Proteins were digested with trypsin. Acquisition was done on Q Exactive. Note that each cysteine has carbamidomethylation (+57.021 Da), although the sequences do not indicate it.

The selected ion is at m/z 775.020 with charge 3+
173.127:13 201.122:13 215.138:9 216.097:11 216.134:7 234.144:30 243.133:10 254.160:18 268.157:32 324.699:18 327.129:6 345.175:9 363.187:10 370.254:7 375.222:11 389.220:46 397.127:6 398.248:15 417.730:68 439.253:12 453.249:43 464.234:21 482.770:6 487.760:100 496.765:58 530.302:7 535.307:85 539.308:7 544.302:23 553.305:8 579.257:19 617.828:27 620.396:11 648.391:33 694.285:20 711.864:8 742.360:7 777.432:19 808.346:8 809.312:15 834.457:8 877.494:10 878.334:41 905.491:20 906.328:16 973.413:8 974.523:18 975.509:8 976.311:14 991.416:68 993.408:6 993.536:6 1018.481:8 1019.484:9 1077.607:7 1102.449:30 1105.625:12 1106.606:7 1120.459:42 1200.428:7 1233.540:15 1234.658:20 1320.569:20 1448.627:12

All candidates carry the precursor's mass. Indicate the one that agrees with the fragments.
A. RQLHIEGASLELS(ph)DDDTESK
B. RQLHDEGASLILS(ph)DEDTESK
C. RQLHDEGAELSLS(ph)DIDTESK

A, sequence RQLHIEGASLELS(ph)DDDTESK. Ion matches (b and y): 22 for A, 7 for B and 7 for C.

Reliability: confident
Assignments: internal SL-CO (173.127), internal SL (201.122), internal IE-CO (215.138), internal GAS (216.097), y2-H2O (216.134), y2 (234.144), internal IE (243.133), b4++ (268.157), b5++ (324.699), y3-H2O (345.175), y3 (363.187), a3 (370.254), b6++ (389.220), b3 (398.248), b7++ (417.730), b8++ (453.249), y4 (464.234), b9-H2O++ (487.760), b9++ (496.765), b4 (535.307), b10-H2O++ (544.302), b10++ (553.305), y5 (579.257), b11++ (617.828), a5 (620.396), b5 (648.391), y6 (694.285), parent-H3PO4+++ (742.360), b6 (777.432), y7 (809.312), b7 (834.457), a8 (877.494), y8-H3PO4 (878.334), b8 (905.491), y8 (976.311), y9-H3PO4 (991.416), y10-H3PO4 (1120.459), y10-H2O (1200.428), y11-H3PO4 (1233.540), b11 (1234.658), y12-H3PO4 (1320.569), y14-H3PO4 (1448.627)